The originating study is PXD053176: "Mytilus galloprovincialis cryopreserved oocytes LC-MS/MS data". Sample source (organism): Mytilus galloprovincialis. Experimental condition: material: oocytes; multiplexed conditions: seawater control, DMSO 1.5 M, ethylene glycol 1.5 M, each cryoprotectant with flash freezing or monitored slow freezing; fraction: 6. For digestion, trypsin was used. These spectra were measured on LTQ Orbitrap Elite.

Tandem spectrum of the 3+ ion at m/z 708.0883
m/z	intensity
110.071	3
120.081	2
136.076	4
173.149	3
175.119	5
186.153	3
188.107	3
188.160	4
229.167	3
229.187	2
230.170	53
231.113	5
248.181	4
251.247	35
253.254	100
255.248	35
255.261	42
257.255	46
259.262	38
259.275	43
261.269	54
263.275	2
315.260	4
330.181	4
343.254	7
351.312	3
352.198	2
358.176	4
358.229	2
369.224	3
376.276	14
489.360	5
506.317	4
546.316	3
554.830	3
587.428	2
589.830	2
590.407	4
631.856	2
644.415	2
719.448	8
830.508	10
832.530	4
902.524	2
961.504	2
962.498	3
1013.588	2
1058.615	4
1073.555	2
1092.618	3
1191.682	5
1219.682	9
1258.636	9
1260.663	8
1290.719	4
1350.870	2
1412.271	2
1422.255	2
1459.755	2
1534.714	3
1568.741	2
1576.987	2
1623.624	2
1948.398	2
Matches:
  (tmt)-QK(tmt)DFNQAIETLK(tmt), fairly confident, 90%
Modified residues: a TMT 6/10/11-plex tag on the N-terminus, a TMT 6/10/11-plex tag on K2 and a TMT 6/10/11-plex tag on K12
Backbone bonds with an ion: 9 of 11
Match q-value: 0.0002
Taxon: Mytilus galloprovincialis
Precursor neutral mass: 2121.243 Da
Labelled peaks:
110.071	3	unassigned
120.081	2	Imm-F
136.076	4	unassigned
173.149	3	unassigned
175.119	5	unassigned
186.153	3	unassigned
188.107	3	unassigned
188.160	4	unassigned
229.167	3	unassigned
229.187	2	unassigned
230.170	53	cleaved tag
231.113	5	unassigned
248.181	4	unassigned
251.247	35	unassigned
253.254	100	unassigned
255.248	35	unassigned
255.261	42	unassigned
257.255	46	unassigned
259.262	38	unassigned
259.275	43	unassigned
261.269	54	unassigned
263.275	2	unassigned
315.260	4	unassigned
330.181	4	unassigned
343.254	7	unassigned
351.312	3	unassigned
352.198	2	unassigned
358.176	4	unassigned
358.229	2	b1
369.224	3	unassigned
376.276	14	y1
489.360	5	y2
506.317	4	unassigned
546.316	3	b5++
554.830	3	unassigned
587.428	2	unassigned
589.830	2	unassigned
590.407	4	y3
631.856	2	unassigned
644.415	2	unassigned
719.448	8	y4
830.508	10	b3
832.530	4	y5
902.524	2	unassigned
961.504	2	unassigned
962.498	3	unassigned
1013.588	2	unassigned
1058.615	4	unassigned
1073.555	2	unassigned
1092.618	3	unassigned
1191.682	5	a6
1219.682	9	b6
1258.636	9	unassigned
1260.663	8	unassigned
1290.719	4	b7
1350.870	2	unassigned
1412.271	2	unassigned
1422.255	2	unassigned
1459.755	2	unassigned
1534.714	3	unassigned
1568.741	2	unassigned
1576.987	2	unassigned
1623.624	2	unassigned
1948.398	2	unassigned